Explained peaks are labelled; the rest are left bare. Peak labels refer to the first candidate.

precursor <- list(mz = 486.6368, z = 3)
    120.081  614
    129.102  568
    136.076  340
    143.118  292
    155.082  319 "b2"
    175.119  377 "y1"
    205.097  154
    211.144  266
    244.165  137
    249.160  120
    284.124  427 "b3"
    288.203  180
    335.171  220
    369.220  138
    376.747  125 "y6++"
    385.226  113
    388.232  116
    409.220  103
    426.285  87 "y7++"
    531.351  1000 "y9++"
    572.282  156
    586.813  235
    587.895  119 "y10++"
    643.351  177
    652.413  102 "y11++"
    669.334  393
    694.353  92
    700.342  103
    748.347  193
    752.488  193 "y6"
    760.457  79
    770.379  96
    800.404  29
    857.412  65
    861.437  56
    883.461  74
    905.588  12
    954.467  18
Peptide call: GPELPLVPVKRPR [high]
Elemental formula: C67H116N20O16 | Theoretical neutral mass: 1456.8878 Da | Share of listed intensity explained: 35% | Bond coverage: 6 of 12 | Source protein: U5 small nuclear ribonucleoprotein 40 kDa protein (Snrnp40, Q6PE01) | Observed mass: 1456.889 Da

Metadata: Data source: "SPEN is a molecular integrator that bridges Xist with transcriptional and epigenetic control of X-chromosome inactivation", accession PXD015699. organism=Mus musculus. Sample conditions: material: nuclear extract; extract: GFP-trap immunoprecipitate. Enzyme: trypsin. Precursors were fragmented using HCD; instrument: Q Exactive HF-X.